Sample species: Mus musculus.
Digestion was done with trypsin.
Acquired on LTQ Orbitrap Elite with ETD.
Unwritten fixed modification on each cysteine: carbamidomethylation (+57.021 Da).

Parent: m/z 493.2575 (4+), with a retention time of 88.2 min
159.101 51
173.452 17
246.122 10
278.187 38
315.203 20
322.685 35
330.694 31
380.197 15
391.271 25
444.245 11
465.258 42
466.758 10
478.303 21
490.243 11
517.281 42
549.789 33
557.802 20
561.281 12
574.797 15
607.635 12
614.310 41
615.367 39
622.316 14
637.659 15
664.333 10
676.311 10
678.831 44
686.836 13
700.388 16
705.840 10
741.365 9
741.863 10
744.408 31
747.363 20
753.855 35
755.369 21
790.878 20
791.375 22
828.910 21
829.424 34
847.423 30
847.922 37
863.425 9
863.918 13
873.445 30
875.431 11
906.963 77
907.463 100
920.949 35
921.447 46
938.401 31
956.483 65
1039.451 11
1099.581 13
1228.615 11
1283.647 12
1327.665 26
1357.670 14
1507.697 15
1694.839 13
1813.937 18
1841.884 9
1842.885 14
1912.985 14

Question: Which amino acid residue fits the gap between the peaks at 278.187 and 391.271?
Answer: A residue mass of 113.084, that of leucine or isoleucine (L/I), matches the observed gap of 113.084.

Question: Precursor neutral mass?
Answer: Taking the proton mass 1.00728 off the m/z and then multiplying by 4 gives 1969.001 Da.

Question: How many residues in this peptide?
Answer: It contains 16 residues.

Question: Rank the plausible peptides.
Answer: IFLSHEELEPDSIERR
Posterior probability: 99%

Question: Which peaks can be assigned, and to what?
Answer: 907.463 -> c15²⁺+i, 906.963 -> c15²⁺, 159.101 -> z1, 921.447 -> z15²⁺+i, 678.831 -> z11²⁺, 614.310 -> z10²⁺, 615.367 -> c5, 278.187 -> c2, 847.922 -> z14²⁺+i, 920.949 -> z15²⁺, 322.685 -> z5²⁺, 549.789 -> z9²⁺, 744.408 -> c6, 873.445 -> c7, 847.423 -> z14²⁺, 1327.665 -> c11, 391.271 -> c3, 791.375 -> z13²⁺+i, 828.910 -> c14²⁺, 478.303 -> c4, 790.878 -> z13²⁺, 747.363 -> z12²⁺, 315.203 -> z2, 380.197 -> z6²⁺, 1357.670 -> z11+H, 1099.581 -> z9+H, 1694.839 -> z14+H, 1228.615 -> z10+H, 444.245 -> z3, 664.333 -> c11²⁺